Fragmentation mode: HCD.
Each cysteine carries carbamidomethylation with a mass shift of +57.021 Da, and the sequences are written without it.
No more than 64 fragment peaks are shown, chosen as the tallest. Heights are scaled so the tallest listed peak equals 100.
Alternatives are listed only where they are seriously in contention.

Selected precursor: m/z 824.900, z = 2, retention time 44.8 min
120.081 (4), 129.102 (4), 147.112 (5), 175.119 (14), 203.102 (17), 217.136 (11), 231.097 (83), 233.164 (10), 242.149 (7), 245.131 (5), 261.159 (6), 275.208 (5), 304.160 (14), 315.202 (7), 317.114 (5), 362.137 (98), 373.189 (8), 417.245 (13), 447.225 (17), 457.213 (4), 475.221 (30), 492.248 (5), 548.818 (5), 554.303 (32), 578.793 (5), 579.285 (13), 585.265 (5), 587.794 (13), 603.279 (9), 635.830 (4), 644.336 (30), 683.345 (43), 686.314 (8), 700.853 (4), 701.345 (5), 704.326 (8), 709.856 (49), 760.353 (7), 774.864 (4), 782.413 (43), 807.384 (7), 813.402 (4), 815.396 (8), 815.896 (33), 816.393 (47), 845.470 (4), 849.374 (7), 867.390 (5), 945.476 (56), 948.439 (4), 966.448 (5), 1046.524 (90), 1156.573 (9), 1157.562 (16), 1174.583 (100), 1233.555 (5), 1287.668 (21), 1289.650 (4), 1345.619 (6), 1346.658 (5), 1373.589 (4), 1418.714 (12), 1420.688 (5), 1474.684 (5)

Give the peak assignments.
1174.583 is y9, 362.137 is b3, 1046.524 is y8, 231.097 is b2, 945.476 is y7, 709.856 is y11^2, 816.393 is precursor-NH3^2, 782.413 is y6, 683.345 is y5, 815.896 is precursor-H2O^2, 554.303 is y4, 475.221 is b4, 644.336 is y10^2, 1287.668 is y10, 447.225 is a4, 203.102 is a2, 1157.562 is y9-NH3, 175.119 is y1, 304.160 is y2, 579.285 is y9-NH3^2, 417.245 is y3, 587.794 is y9^2, 1418.714 is y11, 217.136 is int(MI-CO), 603.279 is b5, 1156.573 is y9-H2O, 704.326 is b6, 686.314 is b6-H2O, 373.189 is int(MIQ), 242.149 is int(IQ), 849.374 is b7-H2O, 578.793 is y9-H2O^2, 585.265 is b5-H2O, 1474.684 is b12, 966.448 is b8, 867.390 is b7, 701.345 is y11-NH3^2, 245.131 is int(MI), 948.439 is b8-H2O, 457.213 is b4-H2O, 700.853 is y11-H2O^2

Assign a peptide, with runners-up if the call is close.
TEMIQTYVEHIER
Posterior probability: 99%

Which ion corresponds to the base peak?
At m/z 1174.583: y9, corresponding to the last 9 residues (QTYVEHIER), charge 1+.

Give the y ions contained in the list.
y1, y2, y3, y4, y5, y6, y7, y8, y9, y10 and y11.